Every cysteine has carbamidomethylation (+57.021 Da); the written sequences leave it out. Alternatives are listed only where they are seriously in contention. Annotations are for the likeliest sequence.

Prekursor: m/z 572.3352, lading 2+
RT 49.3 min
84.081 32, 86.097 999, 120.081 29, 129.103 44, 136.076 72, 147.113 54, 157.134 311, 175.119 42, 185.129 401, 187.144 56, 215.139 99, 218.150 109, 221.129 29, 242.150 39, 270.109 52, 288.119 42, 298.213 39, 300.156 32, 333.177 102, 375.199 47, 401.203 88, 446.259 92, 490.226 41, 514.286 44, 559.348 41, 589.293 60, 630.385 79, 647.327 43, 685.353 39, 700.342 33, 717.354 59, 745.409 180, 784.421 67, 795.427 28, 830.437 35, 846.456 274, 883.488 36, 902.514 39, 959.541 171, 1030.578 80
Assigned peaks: 147.11 [y(1) +K], 218.15 [y(2) +A], 333.18 [y(3) +D], 446.26 [y(4) +I], 559.35 [y(5) +I], 630.39 [y(6) +A], 745.41 [y(7) +D], 846.46 [y(8) +T], 959.54 [y(9) +L], 1030.58 [y(10) +A], 185.13 [b(2) +LA], 298.21 [b(3) +L], 514.29 [b(5) +TD], 129.10 [y(1)-H2O], 157.13 [a(2)], 187.14 [internal LT-CO], 215.14 [internal LT], 270.11 [internal TDA-H2O], 288.12 [internal TDA], 300.16 [internal DAI], 401.20 [internal ALTD], 84.08 [immonium K-NH3], 86.10 [immonium L/I]
Candidate: LALTDAIIDAK
Posterior probability: 99%
Calculated mass: 1142.6547 Da
Matched intensity: 82%
Bonds covered: 10 of 10
Protein match: Cyanate hydratase (cynS, Q7NA33)
Residues: 12-22
Residues whose order the peaks leave open: none
Probable second peptide in the scan: KGDEIAAVVLQVDAER (3+), giving 175.12 [y(1)], 375.20 [y(3)], 490.23 [y(4)], 589.29 [y(5)], 685.35 [b(7)], 717.35 [y(6)], 784.42 [b(8)], 830.44 [y(7)], 883.49 [b(9)]

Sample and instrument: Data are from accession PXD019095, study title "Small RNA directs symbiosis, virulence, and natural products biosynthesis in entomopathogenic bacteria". Sample organism: Photorhabdus laumondii. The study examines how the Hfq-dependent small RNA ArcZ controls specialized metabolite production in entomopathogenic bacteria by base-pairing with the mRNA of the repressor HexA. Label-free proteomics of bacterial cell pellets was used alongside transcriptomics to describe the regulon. The peptides result from digestion with trypsin. The mass spectrometer was Q Exactive.